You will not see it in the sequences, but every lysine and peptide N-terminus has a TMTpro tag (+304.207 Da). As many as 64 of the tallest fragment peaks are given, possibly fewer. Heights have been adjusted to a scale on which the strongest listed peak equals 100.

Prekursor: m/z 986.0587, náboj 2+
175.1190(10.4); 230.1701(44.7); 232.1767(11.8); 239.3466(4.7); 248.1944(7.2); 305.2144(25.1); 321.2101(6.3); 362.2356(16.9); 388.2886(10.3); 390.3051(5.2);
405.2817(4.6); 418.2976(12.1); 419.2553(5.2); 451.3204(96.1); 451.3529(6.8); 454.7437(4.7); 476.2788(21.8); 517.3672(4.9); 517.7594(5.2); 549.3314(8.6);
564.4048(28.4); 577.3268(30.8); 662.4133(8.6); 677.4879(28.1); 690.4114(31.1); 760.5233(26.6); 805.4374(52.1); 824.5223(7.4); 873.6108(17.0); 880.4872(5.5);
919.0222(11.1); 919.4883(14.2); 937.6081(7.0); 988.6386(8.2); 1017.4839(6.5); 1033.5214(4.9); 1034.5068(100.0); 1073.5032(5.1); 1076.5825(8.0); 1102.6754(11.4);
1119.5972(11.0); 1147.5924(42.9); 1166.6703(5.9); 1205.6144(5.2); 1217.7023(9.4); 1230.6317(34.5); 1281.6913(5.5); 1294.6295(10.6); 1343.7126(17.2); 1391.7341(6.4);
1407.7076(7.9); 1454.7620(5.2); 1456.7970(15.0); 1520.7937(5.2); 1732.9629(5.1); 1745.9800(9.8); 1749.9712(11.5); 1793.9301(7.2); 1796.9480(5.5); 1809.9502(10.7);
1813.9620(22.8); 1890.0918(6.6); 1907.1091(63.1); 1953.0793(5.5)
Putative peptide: GNTLDNDIM(ox)LIK
Confidence: 99%
PTMs: oxidation on M9 | Formula: C73[13C]14H149N17[15N]4O27S | Calculated mass: 1970.1004 Da | Share of listed intensity explained: 67% | Organism: Sus scrofa | Termini: one end was not made by the enzyme
Explained peaks: y1 +K 451.3204, y2 +I 564.4048, y3 +L 677.4879, y4 +M(ox) 824.5223, y5 +I 937.6081, y7 +ND 1166.6703, b1 +G 362.2356, b2 +N 476.2788, b3 +T 577.3268, b4 +L 690.4114, b5 +D 805.4374, b6 +N 919.4883, b7 +D 1034.5068, b8 +I 1147.5924, b9 +M(ox) 1294.6295, b10 +L 1407.7076, b11 +I 1520.7937, y4-64 760.5233, y5-64 873.6108, y6-64 988.6386, y7-64 1102.6754, y8-64 1217.7023, b7-17 1017.4839, b9-64 1230.6317, b10-64 1343.7126, b11-64 1456.7970, a3 549.3314, a4 662.4133, a8 1119.5972, whole tag 305.2144

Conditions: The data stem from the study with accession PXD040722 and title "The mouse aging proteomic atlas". Sample organism: Mus musculus. Sample conditions: strain: C57BL/6J; genotype: wild type; mixed in run: ages 6, 15, 24 and 30 months. enzyme=trypsin. Run on Orbitrap Fusion Lumos.